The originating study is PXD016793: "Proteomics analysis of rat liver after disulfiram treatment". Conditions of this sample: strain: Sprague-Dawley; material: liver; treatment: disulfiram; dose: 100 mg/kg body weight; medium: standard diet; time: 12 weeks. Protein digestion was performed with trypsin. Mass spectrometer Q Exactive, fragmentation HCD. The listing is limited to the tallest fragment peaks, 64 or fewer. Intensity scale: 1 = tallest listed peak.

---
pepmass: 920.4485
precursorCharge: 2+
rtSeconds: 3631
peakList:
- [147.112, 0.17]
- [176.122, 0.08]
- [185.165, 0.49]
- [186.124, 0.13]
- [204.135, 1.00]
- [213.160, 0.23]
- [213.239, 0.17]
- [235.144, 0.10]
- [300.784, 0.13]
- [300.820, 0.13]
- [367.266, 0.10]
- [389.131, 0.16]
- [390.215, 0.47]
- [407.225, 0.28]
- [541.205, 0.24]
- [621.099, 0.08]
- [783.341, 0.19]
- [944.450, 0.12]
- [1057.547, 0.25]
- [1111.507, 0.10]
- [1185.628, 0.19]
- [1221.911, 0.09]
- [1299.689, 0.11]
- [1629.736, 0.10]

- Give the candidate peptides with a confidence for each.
  VLSADDKTNIKNC(+47.98)WGK
Conf.: very likely

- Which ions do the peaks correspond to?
  204.135  y2
185.165  a2
390.215  y3
1057.547  b10
541.205  y4
213.160  b2
1185.628  b11
783.341  y6
147.112  y1
389.131  internal SADD
186.124  y2-H2O
944.450  b9
1299.689  b12
1111.507  y9

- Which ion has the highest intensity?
  The peak at m/z 204.135 belongs to y2, i.e. the last 2 residues (GK), charge 1+.

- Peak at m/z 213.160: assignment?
  That peak, m/z 213.160, is b2: the first 2 residues (VL), charge 1+.